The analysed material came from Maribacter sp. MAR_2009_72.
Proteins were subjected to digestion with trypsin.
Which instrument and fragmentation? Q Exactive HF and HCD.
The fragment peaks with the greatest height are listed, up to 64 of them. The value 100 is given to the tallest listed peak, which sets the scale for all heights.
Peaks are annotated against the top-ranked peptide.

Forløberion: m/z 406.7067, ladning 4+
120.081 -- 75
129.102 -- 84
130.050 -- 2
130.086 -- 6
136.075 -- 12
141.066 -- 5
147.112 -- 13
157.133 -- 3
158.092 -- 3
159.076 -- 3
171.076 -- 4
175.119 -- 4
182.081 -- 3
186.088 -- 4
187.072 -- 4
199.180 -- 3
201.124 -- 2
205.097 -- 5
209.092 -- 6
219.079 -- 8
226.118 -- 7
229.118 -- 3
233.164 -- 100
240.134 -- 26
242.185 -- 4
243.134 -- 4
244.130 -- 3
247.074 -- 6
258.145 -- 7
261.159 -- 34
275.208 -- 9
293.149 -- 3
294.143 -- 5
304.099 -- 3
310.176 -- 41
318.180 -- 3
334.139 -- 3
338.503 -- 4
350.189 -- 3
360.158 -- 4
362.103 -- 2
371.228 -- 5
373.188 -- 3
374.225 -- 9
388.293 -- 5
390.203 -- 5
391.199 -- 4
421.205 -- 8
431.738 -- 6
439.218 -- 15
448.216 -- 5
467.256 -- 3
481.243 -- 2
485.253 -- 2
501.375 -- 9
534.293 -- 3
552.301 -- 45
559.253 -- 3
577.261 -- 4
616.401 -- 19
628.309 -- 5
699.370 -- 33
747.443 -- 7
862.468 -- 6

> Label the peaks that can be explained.
129.102 y(1)-H2O+ | 120.081 F immonium | 616.401 y(5)+ | 147.112 y(1)+ | 374.225 y(6)++ | 501.375 y(4)+ | 275.208 y(2)+ | 747.443 y(6)+ | 226.118 b(2)-H2O+ | 431.738 y(7)++ | 130.086 y(1)-NH3+ | 862.468 y(7)+ | 448.216 b(4)+ | 388.293 y(3)+ | 577.261 b(5)+ | 391.199 b(3)+ | 360.158 internal MDL | 467.256 y(8)++ | 373.188 b(3)-H2O+ | 244.130 b(2)+ | 334.139 internal FGE | 559.253 b(5)-H2O+ | 362.103 internal DMD

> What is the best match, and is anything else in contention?
DKFGENADMDLLKK, 99%

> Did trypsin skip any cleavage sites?
Number missed: 2, directly after K2 and K13.

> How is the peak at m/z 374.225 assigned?
Ion y(6)++ is the peak at m/z 374.225: the last 6 residues (MDLLKK), charge 2+.